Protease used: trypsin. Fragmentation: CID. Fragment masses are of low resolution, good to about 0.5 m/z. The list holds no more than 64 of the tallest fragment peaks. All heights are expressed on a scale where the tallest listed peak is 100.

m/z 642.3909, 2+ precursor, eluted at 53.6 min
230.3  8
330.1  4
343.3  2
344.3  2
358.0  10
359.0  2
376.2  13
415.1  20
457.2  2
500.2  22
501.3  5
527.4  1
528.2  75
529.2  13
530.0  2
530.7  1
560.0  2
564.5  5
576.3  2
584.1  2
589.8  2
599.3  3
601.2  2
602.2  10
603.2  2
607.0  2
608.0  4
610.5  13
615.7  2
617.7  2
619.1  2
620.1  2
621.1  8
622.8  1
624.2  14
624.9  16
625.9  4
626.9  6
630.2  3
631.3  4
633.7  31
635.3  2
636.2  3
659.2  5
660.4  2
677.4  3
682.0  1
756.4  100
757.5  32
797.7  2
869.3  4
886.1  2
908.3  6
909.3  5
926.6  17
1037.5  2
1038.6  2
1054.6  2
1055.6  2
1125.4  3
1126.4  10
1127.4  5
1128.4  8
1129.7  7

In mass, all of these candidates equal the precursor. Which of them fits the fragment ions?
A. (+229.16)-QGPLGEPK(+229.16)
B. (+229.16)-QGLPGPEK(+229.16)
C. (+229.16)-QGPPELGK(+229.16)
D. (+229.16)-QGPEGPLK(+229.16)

Selected: B, (+229.16)-QGLPGPEK(+229.16). Totals of matched b and y ions: 11 for A, 13 for B, 6 for C and 6 for D.

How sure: 99%
Matched peaks: y1 (376.2) | y3 (602.2) | y4 (659.2) | y5 (756.4) | y6 (869.3) | y7 (926.6) | b1 (358.0) | b2 (415.1) | b3 (528.2) | a3 (500.2) | precursor-H2O++ (633.7) | b1 M+1 (359.0) | b3 M+1 (529.2) | y3 M+1 (603.2) | y4 M+1 (660.4) | y5 M+1 (757.5)